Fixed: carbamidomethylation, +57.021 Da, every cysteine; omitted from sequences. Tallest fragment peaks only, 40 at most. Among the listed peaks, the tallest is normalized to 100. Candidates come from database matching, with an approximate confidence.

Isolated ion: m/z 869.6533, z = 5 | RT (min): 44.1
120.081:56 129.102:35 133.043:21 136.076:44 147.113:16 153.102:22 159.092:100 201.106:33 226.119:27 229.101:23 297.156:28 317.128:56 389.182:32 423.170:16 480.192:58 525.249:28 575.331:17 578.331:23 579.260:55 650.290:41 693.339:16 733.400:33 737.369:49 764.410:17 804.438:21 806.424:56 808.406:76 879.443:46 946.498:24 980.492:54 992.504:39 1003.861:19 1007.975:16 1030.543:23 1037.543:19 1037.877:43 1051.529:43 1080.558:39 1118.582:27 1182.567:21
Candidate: PMPQAPALWIETTAYALLHLLLHEGKAEMADQASAWLTR
Reliability: high
Next best: none found
Monoisotopic mass: 4343.2235 Da
Intensity explained: 43%
Cleavages seen: 12 of 38
Taxon: Homo sapiens
Precursor neutral mass: 4343.230 Da
Order not fixed by the main ion series: P1-M2, P3-A5, P6-A7, T13-A14, Y15-Q32, S34-A35, W36-R39
Peak identities:
m/z 575.33: y4
m/z 733.40: y6
m/z 804.44: y7
m/z 946.50: y25^3
m/z 1003.86: y27^3
m/z 1037.54: y28^3
m/z 1080.56: y29^3
m/z 229.10: b2
m/z 525.25: b5
m/z 693.34: b7
m/z 806.42: b8
m/z 992.50: b9
m/z 201.11: a2
m/z 297.16: int. PQA
m/z 578.33: int. PQAPAL
m/z 136.08: imm. Y
m/z 159.09: imm. W
m/z 1037.88: y28^3 isotope

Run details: Biological source: Homo sapiens. Recorded for this sample: material: blood plasma; clinical group: obesity; extract: undepleted plasma digest. Tandem mass spectra were obtained by HCD.